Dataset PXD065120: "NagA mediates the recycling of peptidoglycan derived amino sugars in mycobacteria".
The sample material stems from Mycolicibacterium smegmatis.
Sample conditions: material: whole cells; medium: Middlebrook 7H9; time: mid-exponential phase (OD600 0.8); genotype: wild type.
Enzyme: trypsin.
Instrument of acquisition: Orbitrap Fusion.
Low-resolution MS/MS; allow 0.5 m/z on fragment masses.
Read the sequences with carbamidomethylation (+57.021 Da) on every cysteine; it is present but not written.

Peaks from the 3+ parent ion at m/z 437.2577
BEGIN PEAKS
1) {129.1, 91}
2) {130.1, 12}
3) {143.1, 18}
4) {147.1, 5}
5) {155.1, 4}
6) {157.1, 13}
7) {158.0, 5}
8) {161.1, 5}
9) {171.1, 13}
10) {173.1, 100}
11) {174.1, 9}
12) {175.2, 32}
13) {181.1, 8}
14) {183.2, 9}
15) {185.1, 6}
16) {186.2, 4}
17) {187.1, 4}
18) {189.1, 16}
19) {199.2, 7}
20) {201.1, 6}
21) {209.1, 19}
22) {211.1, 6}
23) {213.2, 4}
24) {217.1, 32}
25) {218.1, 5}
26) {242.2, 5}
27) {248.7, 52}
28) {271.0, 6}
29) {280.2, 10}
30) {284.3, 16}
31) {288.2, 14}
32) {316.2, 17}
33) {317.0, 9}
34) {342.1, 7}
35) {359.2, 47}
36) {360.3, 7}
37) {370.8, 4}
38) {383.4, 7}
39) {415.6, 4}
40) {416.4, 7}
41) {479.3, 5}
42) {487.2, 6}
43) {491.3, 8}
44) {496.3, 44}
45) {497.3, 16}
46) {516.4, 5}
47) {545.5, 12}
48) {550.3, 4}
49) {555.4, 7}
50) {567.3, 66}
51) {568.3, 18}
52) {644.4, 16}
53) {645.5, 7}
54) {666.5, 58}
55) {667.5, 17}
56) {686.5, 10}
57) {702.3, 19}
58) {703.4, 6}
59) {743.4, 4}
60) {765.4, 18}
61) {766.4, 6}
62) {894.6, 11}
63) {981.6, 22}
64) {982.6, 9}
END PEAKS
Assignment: SLKSEVVAHALR (confident)
Molecular formula: C57H100N18O17
Calculated mass: 1308.7514 Da
Precursor error: -0.1 ppm
Explained intensity: 61%
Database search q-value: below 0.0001
Protein match: Tyrosine-protein kinase PtkA (MSMEG_4308, A0R097)
Position in protein: 154-165
Protein's organism: Mycolicibacterium smegmatis
Order taken from the database: S1-L2
Fragment annotation: 157.1 = y1-H2O | 173.1 = a2 | 175.2 = y1 | 183.2 = b2-H2O | 201.1 = b2 | 248.7 = y4²⁺ | 284.3 = y5²⁺ | 288.2 = y2 | 359.2 = y3 | 360.3 = y3 13C | 383.4 = y7²⁺ | 416.4 = b4 | 479.3 = y4-NH3 | 491.3 = y9²⁺ | 496.3 = y4 | 497.3 = y4 13C | 545.5 = b5 | 550.3 = y5-NH3 | 555.4 = y10²⁺ | 567.3 = y5 | 644.4 = b6 | 645.5 = b6 13C | 666.5 = y6 | 667.5 = y6 13C | 743.4 = b7 | 765.4 = y7 | 766.4 = y7 13C | 894.6 = y8 | 981.6 = y9 | 982.6 = y9 13C